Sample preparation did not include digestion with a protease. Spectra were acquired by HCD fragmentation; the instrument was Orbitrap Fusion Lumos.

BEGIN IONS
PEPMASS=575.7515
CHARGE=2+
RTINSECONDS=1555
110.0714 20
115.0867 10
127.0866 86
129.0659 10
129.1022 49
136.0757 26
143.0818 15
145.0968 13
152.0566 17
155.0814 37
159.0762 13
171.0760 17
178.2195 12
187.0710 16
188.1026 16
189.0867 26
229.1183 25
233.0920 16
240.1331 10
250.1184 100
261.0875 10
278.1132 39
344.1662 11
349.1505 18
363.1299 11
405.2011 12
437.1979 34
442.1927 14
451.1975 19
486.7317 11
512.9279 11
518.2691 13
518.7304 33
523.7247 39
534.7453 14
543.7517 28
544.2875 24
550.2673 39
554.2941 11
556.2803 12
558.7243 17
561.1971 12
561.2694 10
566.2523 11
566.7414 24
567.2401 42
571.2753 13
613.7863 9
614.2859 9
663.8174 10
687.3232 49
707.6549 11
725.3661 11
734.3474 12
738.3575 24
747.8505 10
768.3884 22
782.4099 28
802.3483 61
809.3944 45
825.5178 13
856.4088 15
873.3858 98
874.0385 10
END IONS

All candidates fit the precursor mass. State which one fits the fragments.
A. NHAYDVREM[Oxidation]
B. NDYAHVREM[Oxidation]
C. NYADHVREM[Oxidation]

It's C: NYADHVREM[Oxidation]. b and y ions matched: 4 for A, 6 for B and 11 for C.

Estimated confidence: 0.99
Labelled peaks: 110.0714: imm. H, 136.0757: imm. Y, 159.0762: internal-AD-CO, 187.0710: internal-AD, 250.1184: a2, 261.0875: b2-NH3, 278.1132: b2, 344.1662: y5++, 349.1505: b3, 405.2011: y7-CH4SO++, 437.1979: y7++, 451.1975: y3, 486.7317: y8-CH4SO++, 518.7304: y8++, 543.7517: parent-CH4SO++, 550.2673: y4, 566.7414: parent-H2O++, 567.2401: parent-NH3++, 687.3232: y5, 738.3575: y6-CH4SO, 802.3483: y6, 809.3944: y7-CH4SO, 856.4088: b7, 873.3858: y7